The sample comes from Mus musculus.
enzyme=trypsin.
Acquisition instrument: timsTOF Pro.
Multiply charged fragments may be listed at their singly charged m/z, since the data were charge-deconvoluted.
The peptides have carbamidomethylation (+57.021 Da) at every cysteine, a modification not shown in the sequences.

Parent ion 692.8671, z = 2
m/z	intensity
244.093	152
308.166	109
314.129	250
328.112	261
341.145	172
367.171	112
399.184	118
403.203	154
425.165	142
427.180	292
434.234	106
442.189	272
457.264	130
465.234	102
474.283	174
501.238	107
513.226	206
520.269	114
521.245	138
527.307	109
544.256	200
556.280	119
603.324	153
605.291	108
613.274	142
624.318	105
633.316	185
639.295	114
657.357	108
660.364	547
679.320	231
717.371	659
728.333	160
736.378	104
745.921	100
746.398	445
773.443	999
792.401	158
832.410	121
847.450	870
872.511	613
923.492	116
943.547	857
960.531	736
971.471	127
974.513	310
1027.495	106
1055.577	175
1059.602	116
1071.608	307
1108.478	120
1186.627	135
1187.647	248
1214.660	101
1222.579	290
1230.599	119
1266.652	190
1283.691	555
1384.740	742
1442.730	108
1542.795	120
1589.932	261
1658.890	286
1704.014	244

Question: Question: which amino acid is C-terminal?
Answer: Arginine [R].

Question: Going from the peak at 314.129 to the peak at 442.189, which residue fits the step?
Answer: Subtraction gives 128.060, which matches the residue mass of glutamine (Q) (128.059).

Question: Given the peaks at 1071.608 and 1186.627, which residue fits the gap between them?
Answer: They sit 115.019 apart, and that matches aspartate (D) (residue mass 115.027).

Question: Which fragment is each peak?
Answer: 474.283 = y3 +LWR, 660.364 = y4 +W, 773.443 = y5 +L, 872.511 = y6 +V, 943.547 = y7 +A, 1071.608 = y8 +Q, 1186.627 = y9 +D, 1283.691 = y10 +P, 314.129 = b3 +TPD, 442.189 = b4 +Q, 513.226 = b5 +A, 457.264 = y3-NH3, 1266.652 = y10-NH3, 425.165 = b4-NH3, 1384.740 = p, 341.145 = int. PDQ

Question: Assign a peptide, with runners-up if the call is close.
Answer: TPDQAVLWLWR (confidence 0.99)

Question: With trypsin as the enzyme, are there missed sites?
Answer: No.